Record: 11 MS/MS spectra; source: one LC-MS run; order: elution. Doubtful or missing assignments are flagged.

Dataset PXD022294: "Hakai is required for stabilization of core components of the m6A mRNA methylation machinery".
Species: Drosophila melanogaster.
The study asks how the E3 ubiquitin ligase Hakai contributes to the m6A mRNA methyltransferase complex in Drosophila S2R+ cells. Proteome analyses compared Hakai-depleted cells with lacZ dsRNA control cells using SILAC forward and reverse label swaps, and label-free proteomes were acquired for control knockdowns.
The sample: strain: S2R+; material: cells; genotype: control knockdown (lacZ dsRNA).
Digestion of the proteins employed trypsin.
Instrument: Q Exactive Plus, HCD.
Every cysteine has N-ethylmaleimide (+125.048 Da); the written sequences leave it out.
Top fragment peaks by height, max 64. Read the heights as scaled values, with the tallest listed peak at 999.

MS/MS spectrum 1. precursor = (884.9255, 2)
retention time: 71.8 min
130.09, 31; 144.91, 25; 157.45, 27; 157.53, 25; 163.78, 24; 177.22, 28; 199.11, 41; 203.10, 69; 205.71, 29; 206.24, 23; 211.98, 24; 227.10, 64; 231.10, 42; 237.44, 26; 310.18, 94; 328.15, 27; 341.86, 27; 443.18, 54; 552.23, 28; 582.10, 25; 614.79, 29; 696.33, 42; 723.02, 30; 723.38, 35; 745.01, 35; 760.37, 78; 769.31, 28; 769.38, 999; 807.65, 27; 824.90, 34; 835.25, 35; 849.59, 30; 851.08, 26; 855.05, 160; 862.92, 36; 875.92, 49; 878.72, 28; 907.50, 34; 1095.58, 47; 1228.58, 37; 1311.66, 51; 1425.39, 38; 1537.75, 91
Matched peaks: 310.18 (y2 +YK); 723.38 (y5 +RQE); 907.50 (y7 +AI); 1095.58 (y9 +TS); 1311.66 (y11 +TD); 1537.75 (y13 +PE); 769.38 (y13^2); 231.10 (b2 +TE); 328.15 (b3 +P); 130.09 (y1-17); 760.37 (y13-18^2); 824.90 (y14-18^2); 203.10 (a2); 199.11 (internal EP-28); 227.10 (internal EP); 443.18 (internal PETD)
Putative peptide: TEPETDTSAIRQEYK selected as M+1 (near certain, 99%)
Molecular formula: C74H118N20O30 | Backbone bonds with an ion: 7 of 14 | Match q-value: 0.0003

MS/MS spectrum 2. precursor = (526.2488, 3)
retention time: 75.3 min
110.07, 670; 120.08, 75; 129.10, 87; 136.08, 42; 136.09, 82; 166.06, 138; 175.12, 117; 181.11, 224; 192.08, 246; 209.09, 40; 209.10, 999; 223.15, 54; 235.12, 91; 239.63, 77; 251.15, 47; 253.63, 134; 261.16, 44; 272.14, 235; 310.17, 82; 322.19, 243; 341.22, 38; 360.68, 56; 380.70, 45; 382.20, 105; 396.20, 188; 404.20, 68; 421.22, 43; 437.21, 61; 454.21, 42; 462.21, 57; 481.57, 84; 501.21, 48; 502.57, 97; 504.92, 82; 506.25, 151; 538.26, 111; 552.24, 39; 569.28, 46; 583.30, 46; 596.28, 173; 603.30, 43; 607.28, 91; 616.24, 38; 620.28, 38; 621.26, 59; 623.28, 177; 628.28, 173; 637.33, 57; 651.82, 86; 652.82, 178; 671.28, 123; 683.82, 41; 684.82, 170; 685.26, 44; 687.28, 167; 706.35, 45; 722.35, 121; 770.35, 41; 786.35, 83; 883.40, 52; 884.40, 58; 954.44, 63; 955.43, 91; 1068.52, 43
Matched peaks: 175.12 (y1 +R); 501.21 (y3 +YM(diox)); 616.24 (y4 +D); 687.28 (y5 +A); 786.35 (y6 +V); 462.21 (y7^2 +H); 628.28 (y10^2 +FGQ); 684.82 (y11^2 +I); 502.57 (y12^3 +H); 209.10 (b2 +AH); 322.19 (b3 +I); 396.20 (b7^2); 181.11 (a2); 223.15 (internal HI-28); 251.15 (internal HI); 261.16 (internal IF); 110.07 (immonium H); 120.08 (immonium F); 136.08 (immonium Y)
Putative peptide: AHIFGQHVADYM(diox)R (very likely, 90%)
Molecular formula: C69H101N21O20S | Backbone bonds with an ion: 9 of 12 | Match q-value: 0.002

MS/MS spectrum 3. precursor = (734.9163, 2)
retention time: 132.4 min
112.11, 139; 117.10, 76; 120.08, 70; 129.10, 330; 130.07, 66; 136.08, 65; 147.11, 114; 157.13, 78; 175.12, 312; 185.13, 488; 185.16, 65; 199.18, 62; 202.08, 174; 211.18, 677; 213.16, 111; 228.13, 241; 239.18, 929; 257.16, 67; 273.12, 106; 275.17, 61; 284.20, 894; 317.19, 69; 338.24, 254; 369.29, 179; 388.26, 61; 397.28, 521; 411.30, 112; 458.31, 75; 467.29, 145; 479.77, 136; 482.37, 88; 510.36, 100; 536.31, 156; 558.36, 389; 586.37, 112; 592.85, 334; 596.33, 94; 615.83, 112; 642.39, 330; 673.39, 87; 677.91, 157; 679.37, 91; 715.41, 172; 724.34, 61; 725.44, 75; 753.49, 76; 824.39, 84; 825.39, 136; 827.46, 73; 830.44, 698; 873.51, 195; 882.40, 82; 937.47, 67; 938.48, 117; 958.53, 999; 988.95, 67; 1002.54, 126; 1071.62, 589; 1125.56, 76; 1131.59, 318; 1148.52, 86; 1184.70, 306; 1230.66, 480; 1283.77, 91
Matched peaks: 147.11 (y1 +K); 558.36 (y5); 673.39 (y6 +D); 873.51 (y8 +TV); 1002.54 (y9 +E); 1131.59 (y10 +E); 1230.66 (y11 +V); 615.83 (y11^2); 239.18 (b2 +(+26)-VL); 338.24 (b3 +V); 467.29 (b4 +E); 596.33 (b5 +E); 129.10 (y1-18); 679.37 (b6-18); 211.18 (a2)
Putative peptide: (+26)-VLVEETVDPSKVK (likely, 65%)

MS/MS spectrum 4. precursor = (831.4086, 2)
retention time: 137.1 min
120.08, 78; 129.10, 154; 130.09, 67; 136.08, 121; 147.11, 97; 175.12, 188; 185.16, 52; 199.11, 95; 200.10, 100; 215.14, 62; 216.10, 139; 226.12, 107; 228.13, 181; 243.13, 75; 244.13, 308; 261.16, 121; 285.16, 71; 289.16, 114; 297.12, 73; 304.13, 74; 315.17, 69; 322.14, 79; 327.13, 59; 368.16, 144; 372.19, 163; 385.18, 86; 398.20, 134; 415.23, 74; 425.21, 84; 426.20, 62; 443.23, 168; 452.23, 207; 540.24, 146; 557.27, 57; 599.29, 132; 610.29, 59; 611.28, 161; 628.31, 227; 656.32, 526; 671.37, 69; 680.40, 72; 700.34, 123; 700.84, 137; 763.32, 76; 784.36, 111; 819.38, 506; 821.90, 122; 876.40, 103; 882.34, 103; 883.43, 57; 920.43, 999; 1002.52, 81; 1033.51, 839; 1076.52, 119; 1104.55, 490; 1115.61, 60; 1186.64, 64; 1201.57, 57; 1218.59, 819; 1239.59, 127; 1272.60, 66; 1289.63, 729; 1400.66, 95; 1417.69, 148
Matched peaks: 175.12 (y1 +R); 289.16 (y2 +N); 452.23 (y3 +Y); 599.29 (y4 +F); 656.32 (y5 +G); 819.38 (y6 +Y); 920.43 (y7 +T); 1033.51 (y8 +L); 1104.55 (y9 +A); 1218.59 (y10 +N); 1289.63 (y11 +A); 1417.69 (y12 +Q); 244.13 (b3 +SGV); 372.19 (b4 +Q); 443.23 (b5 +A); 557.27 (b6 +N); 628.31 (b7 +A); 1201.57 (y10-17); 1272.60 (y11-17); 1400.66 (y12-17); 700.34 (y12-18^2); 226.12 (b3-18); 425.21 (b5-18); 426.20 (b5-17); 540.24 (b6-17); 610.29 (b7-18); 611.28 (b7-17); 415.23 (a5); 821.90 (parent-18^2); 200.10 (internal QA); 215.14 (internal LT); 228.13 (internal VQ); 285.16 (internal GVQ); 304.13 (internal TYG-18); 322.14 (internal TYG); 385.18 (internal QANA); 120.08 (immonium F); 136.08 (immonium Y); 700.84 (y12-18^2 iso1)
Putative peptide: SGVQANALTYGFYNR selected as M+1 (near certain, 99%)
Molecular formula: C74H109N21O23 | Backbone bonds with an ion: 12 of 14 | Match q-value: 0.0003

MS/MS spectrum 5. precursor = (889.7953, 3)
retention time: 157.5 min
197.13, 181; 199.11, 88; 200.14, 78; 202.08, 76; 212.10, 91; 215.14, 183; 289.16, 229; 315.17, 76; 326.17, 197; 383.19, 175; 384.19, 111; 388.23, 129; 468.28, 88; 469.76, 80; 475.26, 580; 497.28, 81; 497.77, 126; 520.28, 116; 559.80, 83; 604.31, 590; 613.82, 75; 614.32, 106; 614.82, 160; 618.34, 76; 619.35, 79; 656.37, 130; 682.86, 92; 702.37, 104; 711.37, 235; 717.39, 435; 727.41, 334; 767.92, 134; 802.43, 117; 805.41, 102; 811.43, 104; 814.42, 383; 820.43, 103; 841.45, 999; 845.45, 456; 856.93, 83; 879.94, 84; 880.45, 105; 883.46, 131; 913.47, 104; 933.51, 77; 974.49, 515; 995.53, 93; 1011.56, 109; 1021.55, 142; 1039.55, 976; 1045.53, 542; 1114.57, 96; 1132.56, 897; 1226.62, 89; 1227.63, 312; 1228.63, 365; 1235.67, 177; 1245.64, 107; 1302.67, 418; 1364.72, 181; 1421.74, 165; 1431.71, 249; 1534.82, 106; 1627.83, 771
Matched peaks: 289.16 (y2 +NR); 388.23 (y3 +V); 475.26 (y4 +S); 604.31 (y5 +E); 717.39 (y6 +I); 845.45 (y7 +Q); 974.49 (y8 +E); 1045.53 (y9 +A); 1132.56 (y10 +S); 1245.64 (y11 +L); 1302.67 (y12 +G); 1431.71 (y13 +E); 1627.83 (y15 +PV); 814.42 (y15^2); 913.47 (y17^2 +PT); 656.37 (b6); 727.41 (b7 +A); 841.45 (b8 +N); 469.76 (b9^2 +P); 1039.55 (b10 +T); 520.28 (b10^2); 1235.67 (b12 +PV); 618.34 (b12^2); 1364.72 (b13 +E); 682.86 (b13^2); 1421.74 (b14 +G); 711.37 (b14^2); 1534.82 (b15 +L); 767.92 (b15^2); 811.43 (b16^2 +S); 1227.63 (y11-18); 614.32 (y11-18^2); 805.41 (y15-18^2); 1021.55 (b10-18); 559.80 (b11-18^2); 702.37 (b14-18^2); 802.43 (b16-18^2); 1011.56 (a10); 883.46 (parent-18^3); 197.13 (internal PV); 199.11 (internal PT); 212.10 (internal NP); 326.17 (internal PVE); 383.19 (internal PVEG); 384.19 (internal ANPT); 614.82 (y11-18^2 iso1); 1228.63 (y11-18 iso1)
Putative peptide: SREGLLANPTPVEGLSAEQIESVNR selected as M+1 (near certain, 99%)
Molecular formula: C112H188N34O41 | Backbone bonds with an ion: 17 of 24 | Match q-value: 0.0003

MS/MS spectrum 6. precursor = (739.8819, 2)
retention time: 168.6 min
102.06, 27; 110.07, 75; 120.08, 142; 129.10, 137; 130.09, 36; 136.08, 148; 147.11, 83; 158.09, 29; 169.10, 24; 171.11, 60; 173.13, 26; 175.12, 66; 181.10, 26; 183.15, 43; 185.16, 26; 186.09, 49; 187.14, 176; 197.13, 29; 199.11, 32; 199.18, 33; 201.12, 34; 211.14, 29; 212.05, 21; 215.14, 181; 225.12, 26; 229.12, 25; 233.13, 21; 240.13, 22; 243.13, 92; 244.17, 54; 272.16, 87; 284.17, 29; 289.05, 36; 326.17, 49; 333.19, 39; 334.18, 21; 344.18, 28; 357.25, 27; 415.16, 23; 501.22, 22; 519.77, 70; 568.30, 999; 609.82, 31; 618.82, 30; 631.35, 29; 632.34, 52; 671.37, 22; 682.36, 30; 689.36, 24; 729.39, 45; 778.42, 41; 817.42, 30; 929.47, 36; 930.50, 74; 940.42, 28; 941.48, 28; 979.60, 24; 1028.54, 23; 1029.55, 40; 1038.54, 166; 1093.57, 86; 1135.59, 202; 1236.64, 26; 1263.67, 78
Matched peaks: 175.12 (y1 +R); 333.19 (y3 +TG); 631.35 (y6 +NLA); 778.42 (y7 +F); 941.48 (y8 +Y); 1038.54 (y9 +P); 519.77 (y9^2); 1135.59 (y10 +P); 568.30 (y10^2); 1236.64 (y11 +T); 618.82 (y11^2); 243.13 (b2 +EL); 344.18 (b3 +T); 158.09 (y1-17); 609.82 (y11-18^2); 225.12 (b2-18); 326.17 (b3-18); 102.06 (a1); 215.14 (a2); 171.11 (internal TP-28); 181.10 (internal TP-18); 199.11 (internal TP); 120.08 (immonium F); 136.08 (immonium Y)
Putative peptide: ELTPPYFNLATGR (near certain, 99%)
Molecular formula: C68H103N17O20 | Backbone bonds with an ion: 8 of 12 | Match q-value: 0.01

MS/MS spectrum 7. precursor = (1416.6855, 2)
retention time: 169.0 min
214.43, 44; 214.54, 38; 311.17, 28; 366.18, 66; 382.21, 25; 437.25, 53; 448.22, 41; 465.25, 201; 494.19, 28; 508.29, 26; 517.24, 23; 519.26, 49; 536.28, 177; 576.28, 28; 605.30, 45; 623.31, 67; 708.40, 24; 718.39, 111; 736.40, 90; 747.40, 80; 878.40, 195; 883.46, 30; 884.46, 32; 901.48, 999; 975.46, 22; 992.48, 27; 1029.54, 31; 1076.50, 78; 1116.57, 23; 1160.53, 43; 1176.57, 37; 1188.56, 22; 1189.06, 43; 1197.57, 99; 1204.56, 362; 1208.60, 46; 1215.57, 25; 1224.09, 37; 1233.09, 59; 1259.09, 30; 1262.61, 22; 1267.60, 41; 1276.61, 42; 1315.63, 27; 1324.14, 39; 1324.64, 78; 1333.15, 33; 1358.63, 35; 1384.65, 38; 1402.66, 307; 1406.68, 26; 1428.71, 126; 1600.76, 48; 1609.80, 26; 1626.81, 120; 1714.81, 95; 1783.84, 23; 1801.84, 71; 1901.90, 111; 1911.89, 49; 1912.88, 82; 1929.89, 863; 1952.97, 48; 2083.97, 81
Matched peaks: 747.40 (y7); 901.48 (y9 +PG); 1029.54 (y10 +Q); 1116.57 (y11 +S); 1428.71 (y14 +PTN); 1626.81 (y16 +PT); 1952.97 (y19 +PTQ); 494.19 (b4); 878.40 (b7 +IDR); 975.46 (b8 +P); 1076.50 (b9 +T); 1204.56 (b10 +Q); 1402.66 (b12 +PT); 1600.76 (b14 +PT); 1714.81 (b15 +N); 1801.84 (b16 +S); 1929.89 (b17 +Q); 2083.97 (b19 +PG); 1197.57 (b22^2 +PNV); 1233.09 (b23^2 +A); 1276.61 (b24^2 +S); 1333.15 (b25^2 +I); 883.46 (y9-18); 1384.65 (b12-18); 1783.84 (b16-18); 1911.89 (b17-18); 1912.88 (b17-17); 1188.56 (b22-18^2); 1189.06 (b22-17^2); 1224.09 (b23-18^2); 1267.60 (b24-18^2); 1324.14 (b25-18^2); 1324.64 (b25-17^2); 1176.57 (a10); 1901.90 (a17); 1406.68 (parent-18^2); 311.17 (internal PNV); 366.18 (internal PGPN); 382.21 (internal PNVA); 465.25 (internal PGPNV); 536.28 (internal PGPNVA); 884.46 (y9-18 iso1)
Putative peptide: SYQDIDRPTQPTPTNSQPGPNVASIF selected as M+2 (near certain, 99%)
Molecular formula: C123H188N34O43 | Backbone bonds with an ion: 15 of 25 | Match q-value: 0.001

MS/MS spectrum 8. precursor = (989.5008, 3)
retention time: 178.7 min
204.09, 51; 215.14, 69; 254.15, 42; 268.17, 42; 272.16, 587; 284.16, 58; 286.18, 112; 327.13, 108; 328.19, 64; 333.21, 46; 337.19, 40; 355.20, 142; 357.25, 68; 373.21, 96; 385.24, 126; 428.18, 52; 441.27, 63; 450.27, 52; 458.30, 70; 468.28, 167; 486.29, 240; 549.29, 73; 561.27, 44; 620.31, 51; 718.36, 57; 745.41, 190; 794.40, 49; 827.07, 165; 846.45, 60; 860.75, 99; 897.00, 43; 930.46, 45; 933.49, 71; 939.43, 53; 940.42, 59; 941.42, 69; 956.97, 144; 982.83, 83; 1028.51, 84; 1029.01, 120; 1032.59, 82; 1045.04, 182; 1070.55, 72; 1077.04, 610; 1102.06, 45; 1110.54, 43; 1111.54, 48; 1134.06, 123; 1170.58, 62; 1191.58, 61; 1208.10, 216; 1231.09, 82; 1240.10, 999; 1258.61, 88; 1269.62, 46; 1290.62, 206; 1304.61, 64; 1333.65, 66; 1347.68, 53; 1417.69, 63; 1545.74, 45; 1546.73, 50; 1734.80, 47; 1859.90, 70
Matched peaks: 333.21 (y3 +SVK); 549.29 (y5 +SE); 745.41 (y7 +PV); 373.21 (y7^2); 846.45 (y8 +T); 933.49 (y9 +S); 1070.55 (y10 +H); 1304.61 (y12 +SM(ox)); 1859.90 (y16); 930.46 (y16^2); 1028.51 (y18^2 +PV); 1077.04 (y19^2 +P); 1134.06 (y20^2 +N); 1191.58 (y21^2 +D); 1240.10 (y22^2 +P); 1290.62 (y23^2 +T); 272.16 (b3 +SLA); 385.24 (b4 +L); 486.29 (b5 +T); 1110.54 (b20^2); 1045.04 (y19-64^2); 1102.06 (y20-64^2); 1208.10 (y22-64^2); 1231.09 (y22-18^2); 254.15 (b3-18); 468.28 (b5-18); 794.40 (b8-18); 357.25 (a4); 458.30 (a5); 982.83 (parent-18^3); 215.14 (internal LT); 268.17 (internal ALT-18); 284.16 (internal PVS); 286.18 (internal ALT); 327.13 (internal PDN); 428.18 (internal TPDN); 620.31 (internal PDNPPV); 1029.01 (y18^2 iso1)
Putative peptide: SLALTPDNPPVWQQLSM(ox)HSTPVSESVK selected as M+2 (near certain, 99%)
Molecular formula: C130H206N34O43S | Backbone bonds with an ion: 15 of 26 | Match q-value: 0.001

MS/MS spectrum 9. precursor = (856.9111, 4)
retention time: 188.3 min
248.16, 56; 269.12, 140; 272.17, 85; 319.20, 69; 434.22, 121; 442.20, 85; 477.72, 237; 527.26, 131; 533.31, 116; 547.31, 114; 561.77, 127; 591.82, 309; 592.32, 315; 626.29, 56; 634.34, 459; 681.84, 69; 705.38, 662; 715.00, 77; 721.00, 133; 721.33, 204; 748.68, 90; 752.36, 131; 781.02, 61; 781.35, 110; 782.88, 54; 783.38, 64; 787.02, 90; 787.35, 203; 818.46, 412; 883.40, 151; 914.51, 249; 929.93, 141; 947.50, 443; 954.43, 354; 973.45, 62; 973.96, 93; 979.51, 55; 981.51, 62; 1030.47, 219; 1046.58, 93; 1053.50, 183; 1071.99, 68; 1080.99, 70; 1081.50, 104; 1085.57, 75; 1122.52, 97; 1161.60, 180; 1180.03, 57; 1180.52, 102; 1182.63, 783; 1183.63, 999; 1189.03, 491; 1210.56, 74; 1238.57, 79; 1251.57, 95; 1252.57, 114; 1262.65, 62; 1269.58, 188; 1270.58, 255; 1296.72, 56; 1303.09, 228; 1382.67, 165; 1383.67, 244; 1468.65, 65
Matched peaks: 248.16 (y2 +TK); 319.20 (y3 +A); 434.22 (y4 +D); 547.31 (y5 +I); 634.34 (y6 +S); 705.38 (y7 +A); 818.46 (y8 +L); 947.50 (y9 +E); 1046.58 (y10 +V); 1161.60 (y11 +D); 1262.65 (y12 +T); 782.88 (b14^2); 929.93 (b16^2 +FM(ox)); 973.45 (b17^2 +S); 1030.47 (b18^2 +N); 1080.99 (b19^2 +T); 721.00 (b19^3); 1189.03 (b21^2 +TD); 1238.57 (b22^2 +V); 1303.09 (b23^2 +E); 1122.52 (b20-18^2); 1180.03 (b21-18^2); 1180.52 (b21-17^2); 721.33 (b19^3 iso1); 783.38 (b14^2 iso1); 973.96 (b17^2 iso1); 1081.50 (b19^2 iso1)
Putative peptide: TSAGIRPTEFYGHFFM(ox)SNTTDVELASIDATK selected as M+2 (likely, 75%) / TSAGIRPTEFYGH(ox)FFMSNTTDVELASIDATK selected as M+2 (long shot, 15%) / TSAGIRP(ox)TEFYGHFFMSNTTDVELASIDATK selected as M+2 (long shot, 5%)
Positional isomers that this scan does not fully resolve.

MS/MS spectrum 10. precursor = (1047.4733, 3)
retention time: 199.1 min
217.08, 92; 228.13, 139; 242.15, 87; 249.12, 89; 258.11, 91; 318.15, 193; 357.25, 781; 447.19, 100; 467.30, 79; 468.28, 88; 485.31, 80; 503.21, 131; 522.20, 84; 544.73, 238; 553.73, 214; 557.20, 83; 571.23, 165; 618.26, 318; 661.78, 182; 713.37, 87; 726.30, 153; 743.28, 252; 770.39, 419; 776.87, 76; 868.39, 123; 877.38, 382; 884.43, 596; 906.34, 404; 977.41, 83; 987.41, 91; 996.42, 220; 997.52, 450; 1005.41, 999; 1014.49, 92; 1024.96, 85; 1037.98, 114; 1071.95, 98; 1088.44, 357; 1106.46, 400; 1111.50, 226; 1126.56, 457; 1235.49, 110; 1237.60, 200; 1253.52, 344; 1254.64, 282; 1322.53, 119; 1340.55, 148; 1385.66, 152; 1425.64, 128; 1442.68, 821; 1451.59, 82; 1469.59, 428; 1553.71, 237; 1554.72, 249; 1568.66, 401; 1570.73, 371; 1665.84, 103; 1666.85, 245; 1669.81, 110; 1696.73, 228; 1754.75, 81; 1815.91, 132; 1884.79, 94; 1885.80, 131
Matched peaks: 357.25 (y3 +PLK); 485.31 (y4 +Q); 713.37 (y5 +C); 770.39 (y6 +G); 884.43 (y7 +N); 997.52 (y8 +L); 1126.56 (y9 +E); 1385.66 (y11 +MQ); 1442.68 (y12 +G); 1570.73 (y13 +Q); 1669.81 (y14 +V); 571.23 (b5); 743.28 (b7 +GD); 906.34 (b8 +Y); 1005.41 (b9 +V); 503.21 (b9^2); 1106.46 (b10 +T); 553.73 (b10^2); 1253.52 (b11 +F); 1340.55 (b12 +S); 1469.59 (b13 +E); 1568.66 (b14 +V); 1696.73 (b15 +Q); 877.38 (b16^2 +G); 1884.79 (b17 +M); 467.30 (y4-18); 468.28 (y4-17); 1425.64 (y12-17); 1553.71 (y13-17); 776.87 (y13-18^2); 1088.44 (b10-18); 544.73 (b10-18^2); 618.26 (b11-18^2); 1322.53 (b12-18); 661.78 (b12-18^2); 1451.59 (b13-18); 726.30 (b13-18^2); 977.41 (a9); 217.08 (internal SE); 228.13 (internal VQ); 249.12 (internal TF); 258.11 (internal QE); 1554.72 (y13-17 iso1); 1885.80 (b17 iso1)
Putative peptide: HGFNDGDYVTFSEVQGMQELNGCQPLK selected as M+2 (near certain, 99%)
Molecular formula: C136H200N36O46S2 | Backbone bonds with an ion: 19 of 26 | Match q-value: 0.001

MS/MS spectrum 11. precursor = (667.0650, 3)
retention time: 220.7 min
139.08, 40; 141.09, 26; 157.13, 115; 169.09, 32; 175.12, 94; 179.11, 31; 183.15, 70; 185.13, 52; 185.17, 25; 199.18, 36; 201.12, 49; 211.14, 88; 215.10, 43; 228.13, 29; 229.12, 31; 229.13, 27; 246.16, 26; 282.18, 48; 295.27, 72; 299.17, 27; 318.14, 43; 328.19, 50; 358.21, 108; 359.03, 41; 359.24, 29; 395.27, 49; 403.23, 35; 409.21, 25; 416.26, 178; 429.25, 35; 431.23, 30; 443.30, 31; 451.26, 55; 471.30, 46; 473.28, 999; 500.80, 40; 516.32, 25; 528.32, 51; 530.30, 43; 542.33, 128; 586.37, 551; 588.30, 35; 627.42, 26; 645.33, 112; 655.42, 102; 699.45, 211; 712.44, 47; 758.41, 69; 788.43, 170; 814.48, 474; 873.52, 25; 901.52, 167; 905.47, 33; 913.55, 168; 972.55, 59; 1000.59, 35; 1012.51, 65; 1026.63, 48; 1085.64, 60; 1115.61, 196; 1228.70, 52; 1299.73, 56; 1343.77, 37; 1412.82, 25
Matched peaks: 175.12 (y1 +R); 246.16 (y2 +A); 359.24 (y3 +L); 416.26 (y4 +G); 473.28 (y5 +G); 586.37 (y6 +I); 699.45 (y7 +I); 814.48 (y8 +D); 913.55 (y9 +V); 1026.63 (y10 +L); 1343.77 (y13 +GPY); 185.13 (b2 +AL); 282.18 (b3 +P); 395.27 (b4 +L); 542.33 (b5 +F); 655.42 (b6 +L); 712.44 (b7 +G); 972.55 (b9 +PY); 1085.64 (b10 +L); 1299.73 (b12 +VD); 1412.82 (b13 +I); 229.13 (y2-17); 157.13 (a2); 627.42 (a6); 183.15 (internal LP-28); 201.12 (internal DI-28); 211.14 (internal LP); 215.10 (internal VD); 228.13 (internal IGG); 229.12 (internal DI); 299.17 (internal GGLA); 318.14 (internal GPY); 328.19 (internal LVD); 358.21 (internal PLF); 431.23 (internal LGPY); 471.30 (internal LPLF); 528.32 (internal PLFLG); 588.30 (internal PYLVD)
Putative peptide: ALPLFLGPYLVDIIGGLAR selected as M+1 (near certain, 99%)
Molecular formula: C97H156N22O23 | Backbone bonds with an ion: 16 of 18 | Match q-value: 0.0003